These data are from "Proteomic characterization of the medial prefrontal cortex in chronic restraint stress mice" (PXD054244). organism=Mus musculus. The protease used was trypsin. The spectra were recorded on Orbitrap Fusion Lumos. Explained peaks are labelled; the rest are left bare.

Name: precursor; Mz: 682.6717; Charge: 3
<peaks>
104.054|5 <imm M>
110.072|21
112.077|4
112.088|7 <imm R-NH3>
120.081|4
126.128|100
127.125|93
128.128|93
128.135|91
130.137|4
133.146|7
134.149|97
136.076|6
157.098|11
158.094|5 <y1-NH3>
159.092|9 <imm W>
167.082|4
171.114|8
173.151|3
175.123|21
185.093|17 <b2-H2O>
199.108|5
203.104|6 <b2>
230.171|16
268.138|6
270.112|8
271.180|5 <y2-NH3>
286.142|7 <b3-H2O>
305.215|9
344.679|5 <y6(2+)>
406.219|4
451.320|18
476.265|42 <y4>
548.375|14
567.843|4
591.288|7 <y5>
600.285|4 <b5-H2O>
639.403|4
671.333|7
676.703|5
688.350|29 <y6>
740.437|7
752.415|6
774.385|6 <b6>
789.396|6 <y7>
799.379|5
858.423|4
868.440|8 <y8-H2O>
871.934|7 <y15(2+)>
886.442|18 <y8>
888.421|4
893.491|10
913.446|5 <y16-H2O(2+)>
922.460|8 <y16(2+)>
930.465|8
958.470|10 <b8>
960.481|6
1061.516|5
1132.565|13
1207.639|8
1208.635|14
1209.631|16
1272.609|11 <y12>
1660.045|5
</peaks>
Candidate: TTTWQRPSMAPTPDGMIR (99%)
PTMs: none
Mass error: +5.4 ppm
Share of listed intensity explained: 23%
Bond coverage: 9 of 17
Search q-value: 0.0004
Protein: E3 ubiquitin-protein ligase HECW1 (Hecw1, Q8K4P8)
Protein's organism: Mus musculus
Residues whose order the peaks leave open: W4-R6, P7-S8, M9-A10, G15-R18